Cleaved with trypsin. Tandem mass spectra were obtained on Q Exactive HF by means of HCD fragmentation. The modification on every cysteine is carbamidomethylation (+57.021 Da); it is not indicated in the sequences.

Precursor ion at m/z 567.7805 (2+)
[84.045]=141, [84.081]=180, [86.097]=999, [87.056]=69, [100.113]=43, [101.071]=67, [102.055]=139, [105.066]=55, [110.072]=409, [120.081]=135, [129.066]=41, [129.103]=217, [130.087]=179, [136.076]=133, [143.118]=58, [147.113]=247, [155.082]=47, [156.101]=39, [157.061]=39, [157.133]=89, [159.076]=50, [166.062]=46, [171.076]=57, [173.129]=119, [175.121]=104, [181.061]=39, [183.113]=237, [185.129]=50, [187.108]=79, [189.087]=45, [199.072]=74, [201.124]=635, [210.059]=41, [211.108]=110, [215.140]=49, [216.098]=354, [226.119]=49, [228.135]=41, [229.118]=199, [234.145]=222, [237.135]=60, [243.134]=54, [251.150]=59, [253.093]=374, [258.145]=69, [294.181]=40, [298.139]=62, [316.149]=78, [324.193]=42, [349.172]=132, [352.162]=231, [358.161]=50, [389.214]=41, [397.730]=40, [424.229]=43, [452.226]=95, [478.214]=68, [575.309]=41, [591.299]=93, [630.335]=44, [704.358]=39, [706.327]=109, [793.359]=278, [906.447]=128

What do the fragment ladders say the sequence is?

Precursor m/z = 567.7805, charge = 2+, neutral mass = 1133.546 Da.

y series, reading in from the C-terminus, initial value water plus a proton (19.018):
y1 147.113: +128.095 = K
y2 234.145: +87.032 = S
y3 349.172: +115.027 = D
y4 478.214: +129.042 = E
y5 591.299: +113.085 = L/I
y6 706.327: +115.028 = D
y7 793.359: +87.032 = S
y8 906.447: +113.088 = L/I
Gap from the last y ion to MH+: 228.11 = perhaps D + L/I, or E + V, or M + P (order unknown)

So far the sequence reads {228.11}LSDLEDSK, with masses in place of the unread parts. Leu and Ile weigh the same, so both are written L.

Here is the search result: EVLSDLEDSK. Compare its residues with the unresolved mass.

- EV: calculated 228.111, observed 228.11
Peptide mass: 1133.545 Da (calculated).

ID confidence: 0.99
Ions assigned:
147.113,y1 +K
234.145,y2 +S
349.172,y3 +D
478.214,y4 +E
591.299,y5 +L
706.327,y6 +D
793.359,y7 +S
906.447,y8 +L
229.118,b2 +EV
129.103,y1-H2O
130.087,y1-NH3
211.108,b2-H2O
324.193,b3-H2O
102.055,a1
201.124,a2
215.140,LE-CO internal
243.134,LE internal
298.139,LSD-H2O internal
316.149,LSD internal
358.161,DLE internal
84.045,imm(E-H2O)
84.081,imm(K-NH3)
86.097,imm(L/I)